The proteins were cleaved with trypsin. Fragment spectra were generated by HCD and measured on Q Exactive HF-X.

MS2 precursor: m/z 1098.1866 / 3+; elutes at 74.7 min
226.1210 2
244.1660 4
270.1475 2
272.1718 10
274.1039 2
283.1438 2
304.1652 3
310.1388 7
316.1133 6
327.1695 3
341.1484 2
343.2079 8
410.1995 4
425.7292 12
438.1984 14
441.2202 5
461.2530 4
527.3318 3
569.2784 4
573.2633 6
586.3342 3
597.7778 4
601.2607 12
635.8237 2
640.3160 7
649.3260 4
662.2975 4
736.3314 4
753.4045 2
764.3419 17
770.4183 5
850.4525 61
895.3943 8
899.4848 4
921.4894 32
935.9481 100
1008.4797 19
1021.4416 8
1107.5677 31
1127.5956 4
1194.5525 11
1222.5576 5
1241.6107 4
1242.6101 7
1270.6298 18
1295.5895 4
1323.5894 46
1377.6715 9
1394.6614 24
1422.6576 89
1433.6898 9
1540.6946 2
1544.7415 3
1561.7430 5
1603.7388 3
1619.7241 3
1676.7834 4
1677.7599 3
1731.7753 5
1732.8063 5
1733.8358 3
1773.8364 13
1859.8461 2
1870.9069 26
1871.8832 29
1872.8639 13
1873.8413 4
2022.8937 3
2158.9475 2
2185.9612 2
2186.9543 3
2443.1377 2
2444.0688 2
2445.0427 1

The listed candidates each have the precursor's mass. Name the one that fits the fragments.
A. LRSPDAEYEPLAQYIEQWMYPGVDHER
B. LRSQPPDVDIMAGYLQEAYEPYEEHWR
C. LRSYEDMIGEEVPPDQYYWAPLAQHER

Pick C, LRSYEDMIGEEVPPDQYYWAPLAQHER.

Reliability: very high
Fragment annotation: 304.1652 is y2; 310.1388 is internal PPD; 316.1133 is internal GEE; 341.1484 is internal PDQ; 425.7292 is y7^2; 438.1984 is internal PPDQ; 441.2202 is y3; 461.2530 is y8^2; 569.2784 is y4; 597.7778 is b10^2; 601.2607 is internal PPDQY; 635.8237 is y10^2; 640.3160 is y5; 649.3260 is b5; 662.2975 is b11^2; 753.4045 is y6; 850.4525 is y7; 895.3943 is b7; 921.4894 is y8; 935.9481 is y15^2; 1008.4797 is b8; 1107.5677 is y9; 1194.5525 is b10; 1270.6298 is y10; 1295.5895 is a11; 1323.5894 is b11; 1394.6614 is a12; 1422.6576 is b12; 1433.6898 is y11; 1544.7415 is y12-NH3; 1561.7430 is y12; 1676.7834 is y13; 1731.7753 is b15; 1773.8364 is y14; 1859.8461 is b16; 1870.9069 is y15; 2022.8937 is b17; 2185.9612 is b18; 2186.9543 is b18 isotope